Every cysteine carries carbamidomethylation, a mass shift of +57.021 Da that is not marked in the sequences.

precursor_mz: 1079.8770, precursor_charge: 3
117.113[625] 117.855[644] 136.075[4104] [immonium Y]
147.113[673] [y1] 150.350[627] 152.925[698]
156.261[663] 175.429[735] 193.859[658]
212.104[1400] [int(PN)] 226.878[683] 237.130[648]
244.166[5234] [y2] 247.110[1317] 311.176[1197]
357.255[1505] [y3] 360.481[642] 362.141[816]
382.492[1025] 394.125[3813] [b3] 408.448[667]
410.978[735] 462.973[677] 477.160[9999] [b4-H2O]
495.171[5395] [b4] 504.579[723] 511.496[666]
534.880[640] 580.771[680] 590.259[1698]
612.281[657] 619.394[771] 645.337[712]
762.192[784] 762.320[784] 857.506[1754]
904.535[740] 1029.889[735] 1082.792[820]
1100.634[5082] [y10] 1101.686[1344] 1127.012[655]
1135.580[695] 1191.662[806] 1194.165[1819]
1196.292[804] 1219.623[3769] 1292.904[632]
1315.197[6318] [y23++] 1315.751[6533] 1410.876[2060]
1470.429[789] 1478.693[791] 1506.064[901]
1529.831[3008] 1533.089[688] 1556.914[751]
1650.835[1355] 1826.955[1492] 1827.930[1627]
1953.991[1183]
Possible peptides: {"DDYTIPDEYRIGPYQPNVPVGIDYVIPK as its M+1 isotope": "probable"}
Modified residues: none
Theoretical neutral mass: 3235.6077 Da
Intensity explained: 43%

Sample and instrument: Taxonomy: Homo sapiens. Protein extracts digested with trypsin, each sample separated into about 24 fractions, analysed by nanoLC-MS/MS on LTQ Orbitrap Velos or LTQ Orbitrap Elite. Digest: trypsin. Fragmentation type: HCD.